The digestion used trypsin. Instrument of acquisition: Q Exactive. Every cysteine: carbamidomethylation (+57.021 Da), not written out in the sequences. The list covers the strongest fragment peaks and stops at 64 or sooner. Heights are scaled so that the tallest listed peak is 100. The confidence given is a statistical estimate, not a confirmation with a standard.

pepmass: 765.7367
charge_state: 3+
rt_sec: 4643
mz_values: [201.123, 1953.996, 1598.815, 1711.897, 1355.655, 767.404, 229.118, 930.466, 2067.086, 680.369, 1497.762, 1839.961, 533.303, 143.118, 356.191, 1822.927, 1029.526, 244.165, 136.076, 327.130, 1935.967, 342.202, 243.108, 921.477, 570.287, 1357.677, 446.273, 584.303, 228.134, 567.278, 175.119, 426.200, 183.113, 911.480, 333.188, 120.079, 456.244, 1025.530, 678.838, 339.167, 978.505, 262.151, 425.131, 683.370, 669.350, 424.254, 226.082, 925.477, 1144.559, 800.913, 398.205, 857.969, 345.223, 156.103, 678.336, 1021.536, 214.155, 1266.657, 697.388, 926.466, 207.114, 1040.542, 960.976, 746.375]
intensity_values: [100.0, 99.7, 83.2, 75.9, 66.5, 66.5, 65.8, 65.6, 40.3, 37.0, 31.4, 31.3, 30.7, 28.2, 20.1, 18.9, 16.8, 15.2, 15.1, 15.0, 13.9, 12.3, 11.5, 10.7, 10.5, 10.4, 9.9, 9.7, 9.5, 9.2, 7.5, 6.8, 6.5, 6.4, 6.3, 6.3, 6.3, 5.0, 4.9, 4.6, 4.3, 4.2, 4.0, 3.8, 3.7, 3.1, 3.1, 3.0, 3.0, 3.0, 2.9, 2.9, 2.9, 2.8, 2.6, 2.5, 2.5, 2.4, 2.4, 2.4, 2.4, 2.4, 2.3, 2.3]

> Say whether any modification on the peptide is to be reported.
Yes, it carries methylation on K8.

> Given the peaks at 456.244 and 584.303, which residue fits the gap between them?
gap=128.059; residue=glutamine (Q); residue mass=128.059

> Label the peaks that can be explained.
175.119 [y1]; 262.151 [y2]; 333.188 [y3]; 446.273 [y4]; 533.303 [y5]; 680.369 [y6]; 767.404 [y7]; 930.466 [y8]; 1029.526 [y9]; 1144.559 [y10]; 1355.655 [y12]; 678.336 [y12^2]; 1497.762 [y13]; 1598.815 [y14]; 1711.897 [y15]; 1839.961 [y16]; 1953.996 [y17]; 2067.086 [y18]; 229.118 [b2]; 342.202 [b3]; 456.244 [b4]; 584.303 [b5]; 697.388 [b6]; 1266.657 [b11]; 683.370 [b12^2]; 925.477 [b16^2]; 1822.927 [y16-NH3]; 911.480 [y16-H2O^2]; 1025.530 [y18-NH3^2]; 567.278 [b5-NH3]; 201.123 [a2]; 228.134 [internal LN]; 243.108 [internal NQ]; 244.165 [internal TK(+14.02)]; 327.130 [internal PND]; 356.191 [internal LNQ]; 426.200 [internal PNDV]; 120.079 [immonium F]; 136.076 [immonium Y]

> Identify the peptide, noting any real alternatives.
1) DILNQITK(+14.02)PNDVYSFSLASR: 0.90

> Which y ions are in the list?
y1, y2, y3, y4, y5, y6, y7, y8, y9, y10, y12, y13, y14, y15, y16, y17 and y18.